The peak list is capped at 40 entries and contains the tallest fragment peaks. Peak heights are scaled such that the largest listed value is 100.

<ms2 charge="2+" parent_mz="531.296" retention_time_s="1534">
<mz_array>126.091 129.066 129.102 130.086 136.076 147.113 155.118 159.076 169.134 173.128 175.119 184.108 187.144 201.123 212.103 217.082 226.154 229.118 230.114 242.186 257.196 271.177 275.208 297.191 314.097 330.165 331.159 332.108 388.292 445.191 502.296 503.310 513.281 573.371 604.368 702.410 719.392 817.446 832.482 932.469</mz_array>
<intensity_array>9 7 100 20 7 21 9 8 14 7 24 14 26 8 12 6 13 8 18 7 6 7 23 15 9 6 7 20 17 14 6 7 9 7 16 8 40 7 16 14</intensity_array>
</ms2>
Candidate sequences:
1. AGTLDTDIKK (very strong)
Elemental formula: C45H80N12O17; Matched intensity: 58%; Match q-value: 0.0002; Precursor neutral mass: 1060.577 Da; Stretches of unproven order: A1-G2, T6-D7
Assigned peaks:
147.113 y1
275.208 y2
388.292 y3
604.368 y5
719.392 y6
832.482 y7
129.066 b2
230.114 b3
129.102 y1-18
130.086 y1-17
257.196 y2-18
212.103 b3-18
314.097 internal DTD-18
330.165 internal TLD
332.108 internal DTD
445.191 internal LDTD

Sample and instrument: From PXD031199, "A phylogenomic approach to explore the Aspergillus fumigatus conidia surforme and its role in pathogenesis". Trypsin shaving of the conidial surface of four Aspergillus species (A. fumigatus, A. fischeri, A. oerlinghausenensis, A. lentulus) in resting and swollen (4 h germinated) conidia. The aim is to find surface proteins unique to A. fumigatus. Three biological replicates per species. Sample details: material: conidial surface peptides (trypsin shaving); medium: potato dextrose agar. Proteins were proteolysed with trypsin. The instrument used was Q Exactive HF.